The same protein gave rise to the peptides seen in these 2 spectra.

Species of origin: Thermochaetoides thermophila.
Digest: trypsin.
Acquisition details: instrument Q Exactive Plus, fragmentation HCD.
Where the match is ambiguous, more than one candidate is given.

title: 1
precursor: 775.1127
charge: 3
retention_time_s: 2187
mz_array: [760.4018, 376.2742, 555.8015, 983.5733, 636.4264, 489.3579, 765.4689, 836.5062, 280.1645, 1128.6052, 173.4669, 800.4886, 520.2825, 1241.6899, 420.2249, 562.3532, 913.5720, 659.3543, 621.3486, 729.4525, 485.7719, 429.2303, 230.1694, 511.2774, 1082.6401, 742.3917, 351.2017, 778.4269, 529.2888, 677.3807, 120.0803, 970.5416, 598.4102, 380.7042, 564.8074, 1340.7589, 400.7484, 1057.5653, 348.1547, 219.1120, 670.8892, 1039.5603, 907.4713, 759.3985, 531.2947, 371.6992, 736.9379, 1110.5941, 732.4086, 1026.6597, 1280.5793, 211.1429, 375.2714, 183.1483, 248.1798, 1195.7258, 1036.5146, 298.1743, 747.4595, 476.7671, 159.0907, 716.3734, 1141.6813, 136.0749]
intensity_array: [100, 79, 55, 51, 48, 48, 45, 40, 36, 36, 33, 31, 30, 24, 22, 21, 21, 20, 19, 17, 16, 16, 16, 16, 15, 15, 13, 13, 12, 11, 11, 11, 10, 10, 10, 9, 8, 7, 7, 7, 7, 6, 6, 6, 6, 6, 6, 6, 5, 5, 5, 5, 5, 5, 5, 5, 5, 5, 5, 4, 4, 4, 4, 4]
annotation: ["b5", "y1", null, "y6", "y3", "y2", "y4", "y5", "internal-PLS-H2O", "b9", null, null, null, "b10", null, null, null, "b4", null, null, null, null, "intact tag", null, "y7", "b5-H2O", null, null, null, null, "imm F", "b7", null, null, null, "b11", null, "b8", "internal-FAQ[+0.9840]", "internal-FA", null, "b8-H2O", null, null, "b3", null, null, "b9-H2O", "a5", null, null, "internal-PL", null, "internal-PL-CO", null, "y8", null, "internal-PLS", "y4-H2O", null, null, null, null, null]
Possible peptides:
#1 [+229.1629]-TAEQTPLSALVFAQ[+0.9840]FIK[+229.1629]: very strong, 99%

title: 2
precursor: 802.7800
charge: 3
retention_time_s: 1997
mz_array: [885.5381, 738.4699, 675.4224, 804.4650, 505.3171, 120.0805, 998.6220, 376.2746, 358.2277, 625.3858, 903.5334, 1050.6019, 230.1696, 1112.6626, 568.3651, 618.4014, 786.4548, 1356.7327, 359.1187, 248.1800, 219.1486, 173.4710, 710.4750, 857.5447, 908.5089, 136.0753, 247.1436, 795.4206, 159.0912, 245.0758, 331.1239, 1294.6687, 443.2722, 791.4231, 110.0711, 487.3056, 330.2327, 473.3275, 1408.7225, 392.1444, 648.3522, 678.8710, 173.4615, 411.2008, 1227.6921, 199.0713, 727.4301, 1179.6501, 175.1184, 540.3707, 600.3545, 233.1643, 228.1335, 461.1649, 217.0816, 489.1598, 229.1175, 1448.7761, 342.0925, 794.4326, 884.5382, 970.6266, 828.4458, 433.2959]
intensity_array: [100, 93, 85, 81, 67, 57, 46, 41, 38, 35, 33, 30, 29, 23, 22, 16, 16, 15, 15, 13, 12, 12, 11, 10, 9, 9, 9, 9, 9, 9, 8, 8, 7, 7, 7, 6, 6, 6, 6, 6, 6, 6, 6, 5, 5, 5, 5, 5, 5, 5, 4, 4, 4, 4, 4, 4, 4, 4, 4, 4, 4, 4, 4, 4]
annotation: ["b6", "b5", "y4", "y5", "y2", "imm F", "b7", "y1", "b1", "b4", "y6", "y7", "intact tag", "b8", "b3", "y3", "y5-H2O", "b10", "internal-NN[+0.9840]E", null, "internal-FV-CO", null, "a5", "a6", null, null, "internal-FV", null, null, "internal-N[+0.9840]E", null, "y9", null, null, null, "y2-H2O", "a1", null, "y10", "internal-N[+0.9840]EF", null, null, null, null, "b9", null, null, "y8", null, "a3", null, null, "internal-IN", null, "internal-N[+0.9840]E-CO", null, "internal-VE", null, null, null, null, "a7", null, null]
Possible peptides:
#1 [+229.1629]-QPIGLFINN[+0.9840]EFVEGIEK[+229.1629]: very strong, 98%

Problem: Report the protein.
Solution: aldehyde dehydrogenase (NAD(+)) (CTHT_0006570, G0RYG1, Chaetomium thermophilum).

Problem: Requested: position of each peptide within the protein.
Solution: QPIGLFINNEFVEGIEK (111-127), TAEQTPLSALVFAQFIK (283-299).

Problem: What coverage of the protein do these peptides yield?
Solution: 34 of 590 residues (6%).